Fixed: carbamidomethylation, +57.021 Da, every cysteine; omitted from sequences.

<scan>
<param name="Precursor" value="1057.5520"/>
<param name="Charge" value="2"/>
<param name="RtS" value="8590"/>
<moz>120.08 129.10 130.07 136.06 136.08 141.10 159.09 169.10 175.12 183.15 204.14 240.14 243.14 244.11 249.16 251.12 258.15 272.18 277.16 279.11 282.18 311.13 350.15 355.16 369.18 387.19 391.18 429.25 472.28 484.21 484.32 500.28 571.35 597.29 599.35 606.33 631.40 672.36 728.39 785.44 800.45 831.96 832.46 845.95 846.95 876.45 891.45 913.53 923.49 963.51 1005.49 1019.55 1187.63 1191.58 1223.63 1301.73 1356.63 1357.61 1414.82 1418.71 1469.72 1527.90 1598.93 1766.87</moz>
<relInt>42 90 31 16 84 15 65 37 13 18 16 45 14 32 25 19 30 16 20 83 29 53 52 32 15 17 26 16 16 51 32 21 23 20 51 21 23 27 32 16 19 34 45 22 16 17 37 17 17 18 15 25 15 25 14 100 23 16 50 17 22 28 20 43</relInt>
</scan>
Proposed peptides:
1) KEELVEYKPALFGWIYE (confidence 99%)
Mods: none
Chemical formula: C103H148N20O28
Theoretical neutral mass: 2113.0772 Da
Error: +5.8 ppm
Bonds covered: 10 of 16
From protein: Nucleoside diphosphate kinase (YNK1, Q5AG68)
Position in protein: 135-151
Observed mass: 2113.089 Da
Annotation:
| m/z | ion |
|---|---|
| 120.08 | imm. F |
| 136.08 | imm. Y |
| 159.09 | imm. W |
| 240.14 | b2-H2O+ |
| 258.15 | b2+ |
| 282.18 | internal PAL |
| 311.13 | y2+ |
| 369.18 | b3-H2O+ |
| 387.19 | b3+ |
| 391.18 | internal FGW |
| 429.25 | internal PALF |
| 472.28 | a4+ |
| 500.28 | b4+ |
| 571.35 | a5+ |
| 599.35 | b5+ |
| 672.36 | internal PALFGW |
| 728.39 | b6+ |
| 845.95 | b14++ |
| 891.45 | b7+ |
| 1019.55 | b8+ |
| 1187.63 | b10+ |

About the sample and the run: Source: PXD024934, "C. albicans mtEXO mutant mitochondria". Biological source: Candida albicans. The sample was digested using trypsin. The spectra come from LTQ Orbitrap Elite, and fragmentation was by HCD.